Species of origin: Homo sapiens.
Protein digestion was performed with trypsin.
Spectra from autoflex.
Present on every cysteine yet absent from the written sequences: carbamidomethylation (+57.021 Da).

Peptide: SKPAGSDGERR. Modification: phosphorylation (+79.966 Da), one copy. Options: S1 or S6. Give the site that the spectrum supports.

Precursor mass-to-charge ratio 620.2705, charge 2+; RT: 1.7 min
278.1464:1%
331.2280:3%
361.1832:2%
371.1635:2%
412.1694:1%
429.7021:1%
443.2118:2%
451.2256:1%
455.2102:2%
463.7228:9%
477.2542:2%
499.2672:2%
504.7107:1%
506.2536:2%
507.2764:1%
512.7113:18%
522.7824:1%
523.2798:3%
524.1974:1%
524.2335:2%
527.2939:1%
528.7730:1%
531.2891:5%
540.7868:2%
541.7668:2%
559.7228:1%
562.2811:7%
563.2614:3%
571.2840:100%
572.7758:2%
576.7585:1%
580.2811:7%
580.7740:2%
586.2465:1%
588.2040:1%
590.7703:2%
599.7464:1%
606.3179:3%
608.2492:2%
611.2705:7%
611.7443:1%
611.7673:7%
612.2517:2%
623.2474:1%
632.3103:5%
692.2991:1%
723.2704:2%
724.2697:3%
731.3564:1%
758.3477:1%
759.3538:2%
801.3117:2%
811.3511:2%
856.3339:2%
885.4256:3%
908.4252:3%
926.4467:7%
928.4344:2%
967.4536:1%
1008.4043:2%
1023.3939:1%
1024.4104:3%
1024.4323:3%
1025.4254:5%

The peptide is SKPAGS[Phospho]DGERR; the site is S6. S6, not S1, is consistent with y9(2+) at 512.7113, y7 at 856.3339 and y9 at 1024.4104.

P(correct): 99%
Fragment annotation:
mz,ion
632.3103,y5
856.3339,y7
1024.4104,y9
512.7113,y9(2+)
576.7585,y10(2+)
608.2492,b6
723.2704,b7
499.2672,y4-H2O
758.3477,y7-H3PO4
926.4467,y9-H3PO4
463.7228,y9-H3PO4(2+)
811.3511,b9-H3PO4
967.4536,b10-H3PO4
571.2840,precursor-H3PO4(2+)
611.2705,precursor-H2O(2+)
611.7673,precursor-NH3(2+)